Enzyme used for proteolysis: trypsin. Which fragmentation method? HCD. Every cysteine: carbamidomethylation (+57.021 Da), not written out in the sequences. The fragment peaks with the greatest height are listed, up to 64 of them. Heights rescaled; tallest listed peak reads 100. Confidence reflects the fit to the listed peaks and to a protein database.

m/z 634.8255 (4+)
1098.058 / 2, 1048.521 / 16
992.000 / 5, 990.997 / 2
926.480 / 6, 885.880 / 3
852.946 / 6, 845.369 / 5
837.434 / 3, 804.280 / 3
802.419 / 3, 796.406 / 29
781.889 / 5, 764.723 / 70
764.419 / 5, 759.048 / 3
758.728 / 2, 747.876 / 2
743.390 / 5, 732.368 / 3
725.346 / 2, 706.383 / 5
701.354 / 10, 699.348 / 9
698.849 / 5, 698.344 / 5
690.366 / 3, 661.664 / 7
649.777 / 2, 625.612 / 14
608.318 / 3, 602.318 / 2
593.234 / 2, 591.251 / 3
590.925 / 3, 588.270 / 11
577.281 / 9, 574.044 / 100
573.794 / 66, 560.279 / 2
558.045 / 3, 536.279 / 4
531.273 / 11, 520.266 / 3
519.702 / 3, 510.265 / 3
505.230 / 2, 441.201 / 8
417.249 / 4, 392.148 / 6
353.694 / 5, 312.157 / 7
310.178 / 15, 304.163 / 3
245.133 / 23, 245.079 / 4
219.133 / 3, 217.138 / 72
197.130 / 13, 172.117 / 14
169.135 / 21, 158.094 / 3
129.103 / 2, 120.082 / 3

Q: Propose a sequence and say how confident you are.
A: MLPVDEFLPVM(ox)YNKHPVAEYK
How sure: 99%

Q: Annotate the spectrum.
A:
120.082,immonium F
129.103,y1-H2O
169.135,int PV-CO
197.130,int PV
217.138,a2
245.079,int DE
245.133,b2
310.178,y2
312.157,int PVD
353.694,y6++
392.148,int DEF
441.201,int PVDE
505.230,int DEFL
510.265,y4
531.273,y13+++
560.279,int PVAEY
573.794,y19++++
574.044,y19++++ isotope
588.270,int PVDEF
698.344,y11++
698.849,y11++ isotope
699.348,y17+++
701.354,int PVDEFL
706.383,y6
732.368,y18+++
747.876,y12++
764.723,y19+++
796.406,y13++
802.419,y20+++
852.946,y14++
926.480,y15++
990.997,y16++
1048.521,y17++
1098.058,y18++